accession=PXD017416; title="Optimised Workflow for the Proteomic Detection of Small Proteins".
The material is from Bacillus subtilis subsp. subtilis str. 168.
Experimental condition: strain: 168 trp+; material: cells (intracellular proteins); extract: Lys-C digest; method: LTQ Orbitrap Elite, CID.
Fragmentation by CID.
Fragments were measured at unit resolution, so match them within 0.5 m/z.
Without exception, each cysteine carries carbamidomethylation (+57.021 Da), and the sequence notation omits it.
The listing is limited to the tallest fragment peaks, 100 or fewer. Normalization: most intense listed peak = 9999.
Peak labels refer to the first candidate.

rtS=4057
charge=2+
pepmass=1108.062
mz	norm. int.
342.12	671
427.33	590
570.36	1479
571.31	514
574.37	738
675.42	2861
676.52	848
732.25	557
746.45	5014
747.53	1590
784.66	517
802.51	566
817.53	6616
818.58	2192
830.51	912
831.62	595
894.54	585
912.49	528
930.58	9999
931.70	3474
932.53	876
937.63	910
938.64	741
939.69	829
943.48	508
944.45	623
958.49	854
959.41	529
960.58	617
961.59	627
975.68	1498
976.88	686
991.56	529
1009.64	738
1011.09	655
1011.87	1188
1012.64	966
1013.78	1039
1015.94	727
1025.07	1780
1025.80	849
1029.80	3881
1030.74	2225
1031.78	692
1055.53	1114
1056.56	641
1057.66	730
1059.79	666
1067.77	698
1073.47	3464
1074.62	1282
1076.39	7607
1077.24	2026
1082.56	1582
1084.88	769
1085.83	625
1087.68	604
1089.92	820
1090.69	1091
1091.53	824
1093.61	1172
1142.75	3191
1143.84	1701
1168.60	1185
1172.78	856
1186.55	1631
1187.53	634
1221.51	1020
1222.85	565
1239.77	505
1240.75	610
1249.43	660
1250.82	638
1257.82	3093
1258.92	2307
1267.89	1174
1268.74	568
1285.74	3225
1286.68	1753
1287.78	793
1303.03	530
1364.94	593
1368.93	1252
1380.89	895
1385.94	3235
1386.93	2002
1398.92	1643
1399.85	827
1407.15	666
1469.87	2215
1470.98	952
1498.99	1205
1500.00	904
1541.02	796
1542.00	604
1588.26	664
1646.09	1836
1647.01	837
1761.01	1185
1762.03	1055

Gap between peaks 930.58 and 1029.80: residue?
Subtraction gives 99.22, which matches the residue mass of valine (V) (99.07).

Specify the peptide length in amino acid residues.
20 residues in total.

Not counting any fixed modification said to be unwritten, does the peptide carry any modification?
Yes. Modification(s): oxidation on M6.

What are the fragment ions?
y5 at 574.37; y6 +T at 675.42; y7 +A at 746.45; y8 +A at 817.53; y9 +L at 930.58; y10 +V at 1029.80; y11 +L at 1142.75; y12 +D at 1257.82; y13 +Q at 1385.94; y14 +L at 1498.99; y15 +M[Oxidation] at 1646.09; y16 +D at 1761.01; y17++ +I at 937.63; y19++ +ED at 1059.79; b3 +PED at 342.12; b5 +ID at 570.36; b7 +M[Oxidation]L at 830.51; b8 +Q at 958.49; b9 +D at 1073.47; b10 +L at 1186.55; b11 +V at 1285.74; b12 +L at 1398.92; b13 +A at 1469.87; b14 +A at 1541.02; y9-H2O at 912.49; y12-H2O at 1239.77; y12-NH3 at 1240.75; y13-NH3 at 1368.93; b9-H2O at 1055.53; b10-H2O at 1168.60; b12-H2O at 1380.89; a4 at 427.33; a7 at 802.51; b5 isotope at 571.31; y6 isotope at 676.52; y7 isotope at 747.53; y8 isotope at 818.58; b7 isotope at 831.62; y9 isotope at 931.70; b8 isotope at 959.41; y10 isotope at 1030.74; b9 isotope at 1074.62; y11 isotope at 1143.84; b10 isotope at 1187.53; y12 isotope at 1258.92; b11 isotope at 1286.68; y13 isotope at 1386.93; b12 isotope at 1399.85; b13 isotope at 1470.98; y14 isotope at 1500.00; b14 isotope at 1542.00; y15 isotope at 1647.01; y16 isotope at 1762.03

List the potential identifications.
PEDIDM[Oxidation]LQDLVLAATNEALK
Confidence: very high, 99%

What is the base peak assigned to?
Peak at m/z 930.58, assigned y9: the last 9 residues (LAATNEALK), charge 1+.

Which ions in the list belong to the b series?
b3, b5, b7, b8, b9, b10, b11, b12, b13 and b14.